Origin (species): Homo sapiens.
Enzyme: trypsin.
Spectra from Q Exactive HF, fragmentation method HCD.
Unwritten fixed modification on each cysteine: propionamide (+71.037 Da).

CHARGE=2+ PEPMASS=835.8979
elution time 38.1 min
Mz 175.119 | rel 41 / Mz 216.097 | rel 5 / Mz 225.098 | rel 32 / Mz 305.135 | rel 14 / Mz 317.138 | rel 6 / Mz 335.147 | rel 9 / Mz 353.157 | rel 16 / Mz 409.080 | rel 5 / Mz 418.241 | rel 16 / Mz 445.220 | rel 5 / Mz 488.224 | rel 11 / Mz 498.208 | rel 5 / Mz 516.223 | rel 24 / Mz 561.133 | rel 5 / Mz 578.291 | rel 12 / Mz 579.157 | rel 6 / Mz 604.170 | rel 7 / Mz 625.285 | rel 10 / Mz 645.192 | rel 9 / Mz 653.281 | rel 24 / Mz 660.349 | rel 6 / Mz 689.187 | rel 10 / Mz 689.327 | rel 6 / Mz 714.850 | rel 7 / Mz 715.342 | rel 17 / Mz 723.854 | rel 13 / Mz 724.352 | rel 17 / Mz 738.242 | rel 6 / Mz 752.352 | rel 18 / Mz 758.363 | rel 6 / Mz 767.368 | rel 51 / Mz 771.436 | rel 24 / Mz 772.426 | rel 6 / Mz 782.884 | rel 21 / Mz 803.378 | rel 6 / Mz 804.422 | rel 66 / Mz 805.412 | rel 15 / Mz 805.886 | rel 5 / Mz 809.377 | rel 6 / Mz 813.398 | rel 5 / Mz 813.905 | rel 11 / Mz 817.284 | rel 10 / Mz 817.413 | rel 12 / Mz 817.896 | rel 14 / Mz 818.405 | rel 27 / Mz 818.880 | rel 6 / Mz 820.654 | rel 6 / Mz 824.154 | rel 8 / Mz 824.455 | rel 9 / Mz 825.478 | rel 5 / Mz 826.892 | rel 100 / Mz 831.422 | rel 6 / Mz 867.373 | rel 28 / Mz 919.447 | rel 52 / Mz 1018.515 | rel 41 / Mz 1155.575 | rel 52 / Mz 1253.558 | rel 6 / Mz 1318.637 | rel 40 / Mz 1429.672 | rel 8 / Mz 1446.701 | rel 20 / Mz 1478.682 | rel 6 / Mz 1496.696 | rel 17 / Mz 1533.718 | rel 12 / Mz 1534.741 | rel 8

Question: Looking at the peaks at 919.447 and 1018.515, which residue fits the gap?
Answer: A gap of 99.068 fits valine (V), residue mass 99.068.

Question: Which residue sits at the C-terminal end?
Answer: R = arginine.

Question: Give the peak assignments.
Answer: {"y1+ +R": 175.119, "y3+ +KD": 418.241, "y7+": 804.422, "y8+ +D": 919.447, "y9+ +V": 1018.515, "y10+ +H": 1155.575, "y10++": 578.291, "y11+ +Y": 1318.637, "y12+ +Q": 1446.701, "y12++": 723.854, "y13+ +S": 1533.718, "y13++": 767.368, "b2+ +HS": 225.098, "b3+ +Q": 353.157, "b4+ +Y": 516.223, "b5+ +H": 653.281, "b6+ +V": 752.352, "b7+ +D": 867.373, "b11+": 1253.558, "y12-NH3+": 1429.672, "y12-H2O++": 714.850, "y12-NH3++": 715.342, "y13-H2O++": 758.363, "b3-H2O+": 335.147, "b4-H2O+": 498.208, "b13-H2O+": 1478.682, "a4+": 488.224, "a5+": 625.285, "a6+": 724.352, "prec-H2O++": 826.892, "internal-SQ": 216.097}

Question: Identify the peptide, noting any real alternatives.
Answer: HSQYHVDGSLEKDR
Probability: 99%

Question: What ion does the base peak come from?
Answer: m/z 826.892 is identified as prec-H2O++, representing the whole peptide after loss of water.

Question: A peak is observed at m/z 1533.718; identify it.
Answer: Peak at m/z 1533.718, assigned y13+: the last 13 residues (SQYHVDGSLEKDR), charge 1+.

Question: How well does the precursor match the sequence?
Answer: The theoretical m/z is 835.8977, which gives an error of +0.2 ppm.

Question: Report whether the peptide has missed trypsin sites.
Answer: It contains 1, located after K12.